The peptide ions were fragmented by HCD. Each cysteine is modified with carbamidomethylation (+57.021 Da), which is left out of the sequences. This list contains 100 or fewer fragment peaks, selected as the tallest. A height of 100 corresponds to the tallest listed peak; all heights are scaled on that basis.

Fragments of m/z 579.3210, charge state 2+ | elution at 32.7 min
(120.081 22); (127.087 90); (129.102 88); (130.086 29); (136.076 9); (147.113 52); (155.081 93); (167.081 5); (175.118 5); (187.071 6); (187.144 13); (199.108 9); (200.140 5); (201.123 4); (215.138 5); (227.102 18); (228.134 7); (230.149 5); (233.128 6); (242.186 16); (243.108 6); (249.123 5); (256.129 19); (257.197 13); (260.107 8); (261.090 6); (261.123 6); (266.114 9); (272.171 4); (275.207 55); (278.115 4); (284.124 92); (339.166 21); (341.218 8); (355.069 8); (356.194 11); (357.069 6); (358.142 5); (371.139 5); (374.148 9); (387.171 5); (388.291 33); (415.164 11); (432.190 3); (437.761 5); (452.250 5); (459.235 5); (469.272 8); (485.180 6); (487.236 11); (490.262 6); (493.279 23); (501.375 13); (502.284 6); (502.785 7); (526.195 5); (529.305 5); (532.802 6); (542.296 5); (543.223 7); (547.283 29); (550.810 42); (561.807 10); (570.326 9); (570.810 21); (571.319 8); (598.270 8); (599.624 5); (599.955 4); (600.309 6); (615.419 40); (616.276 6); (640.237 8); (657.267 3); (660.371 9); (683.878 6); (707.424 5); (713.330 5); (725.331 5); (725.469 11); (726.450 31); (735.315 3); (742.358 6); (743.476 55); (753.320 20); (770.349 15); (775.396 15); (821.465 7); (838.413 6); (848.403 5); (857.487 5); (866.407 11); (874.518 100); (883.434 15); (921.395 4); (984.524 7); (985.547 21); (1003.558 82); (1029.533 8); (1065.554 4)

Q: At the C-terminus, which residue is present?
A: Lysine [K].

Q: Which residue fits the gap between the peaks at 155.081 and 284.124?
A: Gap: 129.043 | Match: glutamate (E) | Residue mass: 129.043

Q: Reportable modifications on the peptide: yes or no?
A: No, there is none to report.

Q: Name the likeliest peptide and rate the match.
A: GPEMQNILKK (99%)

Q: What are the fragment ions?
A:
147.11  y1+
275.21  y2+
388.29  y3+
501.38  y4+
615.42  y5+
743.48  y6+
874.52  y7+
437.76  y7++
1003.56  y8+
502.28  y8++
550.81  y9++
155.08  b2+
284.12  b3+
415.16  b4+
543.22  b5+
657.27  b6+
770.35  b7+
883.43  b8+
129.10  y1-H2O+
130.09  y1-NH3+
257.20  y2-H2O+
726.45  y6-NH3+
857.49  y7-NH3+
985.55  y8-H2O+
493.28  y8-H2O++
542.30  y9-NH3++
266.11  b3-H2O+
526.20  b5-NH3+
640.24  b6-NH3+
753.32  b7-NH3+
866.41  b8-NH3+
127.09  a2+
256.13  a3+
387.17  a4+
742.36  a7+
570.81  p-NH3++
199.11  internal-PE-CO
200.14  internal-NI-CO
227.10  internal-PE
228.13  internal-NI
242.19  internal-LK
243.11  internal-QN
260.11  internal-MQ
261.09  internal-EM
341.22  internal-NIL
356.19  internal-QNI
358.14  internal-PEM
374.15  internal-MQN
487.24  internal-MQNI
713.33  internal-PEMQNI
502.79  y8++ isotope

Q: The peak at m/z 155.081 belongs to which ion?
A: What appears at m/z 155.081 is b2+, namely the first 2 residues (GP), charge 1+.

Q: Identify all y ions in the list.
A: y1, y2, y3, y4, y5, y6, y7, y8 and y9.